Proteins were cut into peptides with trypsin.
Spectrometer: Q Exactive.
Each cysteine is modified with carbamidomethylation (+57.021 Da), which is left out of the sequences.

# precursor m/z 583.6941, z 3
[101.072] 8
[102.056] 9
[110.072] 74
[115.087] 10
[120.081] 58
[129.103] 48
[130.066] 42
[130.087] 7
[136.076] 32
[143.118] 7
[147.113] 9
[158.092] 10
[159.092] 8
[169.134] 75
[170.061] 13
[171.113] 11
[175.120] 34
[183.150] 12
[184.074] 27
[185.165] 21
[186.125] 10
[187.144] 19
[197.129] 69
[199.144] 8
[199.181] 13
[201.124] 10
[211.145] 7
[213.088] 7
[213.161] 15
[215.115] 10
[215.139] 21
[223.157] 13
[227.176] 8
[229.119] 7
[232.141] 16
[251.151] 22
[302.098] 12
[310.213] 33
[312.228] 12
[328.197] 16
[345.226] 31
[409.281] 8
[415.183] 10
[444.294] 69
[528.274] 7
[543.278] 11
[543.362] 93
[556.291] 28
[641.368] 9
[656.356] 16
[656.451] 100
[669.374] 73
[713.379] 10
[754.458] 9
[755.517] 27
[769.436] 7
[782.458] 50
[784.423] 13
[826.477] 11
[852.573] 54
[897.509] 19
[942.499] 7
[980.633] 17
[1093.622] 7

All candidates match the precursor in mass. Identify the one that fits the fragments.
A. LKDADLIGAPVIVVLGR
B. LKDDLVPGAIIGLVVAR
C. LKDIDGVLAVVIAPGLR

It's A: LKDADLIGAPVIVVLGR. Matches (b and y ions) = 16 for A, 4 for B and 3 for C.

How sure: 0.99
Assignments: 175.120: y1, 232.141: y2, 345.226: y3, 444.294: y4, 543.362: y5, 656.451: y6, 755.517: y7, 852.573: y8, 980.633: y10, 754.458: y15++, 543.278: b5, 656.356: b6, 769.436: b7, 826.477: b8, 897.509: b9, 1093.622: b11, 158.092: y1-NH3, 215.115: y2-NH3, 328.197: y3-NH3, 302.098: int. DAD, 310.213: int. PVI, 312.228: int. VIV, 409.281: int. PVIV, 415.183: int. DADL